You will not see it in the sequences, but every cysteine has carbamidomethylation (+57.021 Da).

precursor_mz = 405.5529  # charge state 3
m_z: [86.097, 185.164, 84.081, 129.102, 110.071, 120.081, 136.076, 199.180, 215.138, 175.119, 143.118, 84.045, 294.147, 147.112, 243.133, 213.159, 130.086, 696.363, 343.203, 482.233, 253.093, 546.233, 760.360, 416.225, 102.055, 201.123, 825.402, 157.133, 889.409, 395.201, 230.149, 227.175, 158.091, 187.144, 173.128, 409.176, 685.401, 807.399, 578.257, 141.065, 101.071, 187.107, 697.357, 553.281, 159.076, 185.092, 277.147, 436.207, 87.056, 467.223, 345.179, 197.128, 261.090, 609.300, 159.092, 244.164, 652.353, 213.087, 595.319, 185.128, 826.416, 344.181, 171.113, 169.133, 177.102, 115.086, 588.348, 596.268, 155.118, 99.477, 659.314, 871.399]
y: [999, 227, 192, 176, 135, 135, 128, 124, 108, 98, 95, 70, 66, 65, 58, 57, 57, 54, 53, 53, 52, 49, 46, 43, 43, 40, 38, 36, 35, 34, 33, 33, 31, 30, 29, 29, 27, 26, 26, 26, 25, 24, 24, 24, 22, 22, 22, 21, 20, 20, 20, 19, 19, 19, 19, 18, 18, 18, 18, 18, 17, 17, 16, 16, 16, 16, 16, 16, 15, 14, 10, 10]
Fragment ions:
147.112,y1 +K
294.147,y2 +M[+15.9949]
409.176,y3 +D
546.233,y4 +H
659.314,y5 +I
760.360,y6 +T
889.409,y7 +E
213.159,b2 +VL
129.102,y1-H2O
130.086,y1-NH3
230.149,y2-CH4SO
345.179,y3-CH4SO
482.233,y4-CH4SO
595.319,y5-CH4SO
696.363,y6-CH4SO
871.399,y7-H2O
436.207,y7-H2O^2
185.164,a2
187.144,int(TI-CO)
197.128,int(TI-H2O)
199.180,int(LI-CO)
215.138,int(TI)
227.175,int(LI)
243.133,int(IE)
253.093,int(HD)
344.181,int(IET)
467.223,int(TIHD)
84.045,immonium E-H2O
84.081,immonium K-NH3
86.097,immonium L/I
102.055,immonium E
110.071,immonium H
Putative IDs:
1) VLIETIHDM[+15.9949]K, 99%
Elemental formula: C53H91N13O17S
Theoretical neutral mass: 1213.6377 Da
Explained intensity: 69%
Backbone bonds with an ion: 8 of 9
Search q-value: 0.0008
Protein's organism: Phaeodactylum tricornutum
Residues the ladder does not order: V1-L2

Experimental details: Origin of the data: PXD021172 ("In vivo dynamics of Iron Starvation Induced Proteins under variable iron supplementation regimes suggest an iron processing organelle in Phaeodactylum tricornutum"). Sample from Phaeodactylum tricornutum. Sample details: material: cells. Peptides were produced with trypsin as the protease. Data were collected on Q Exactive Plus.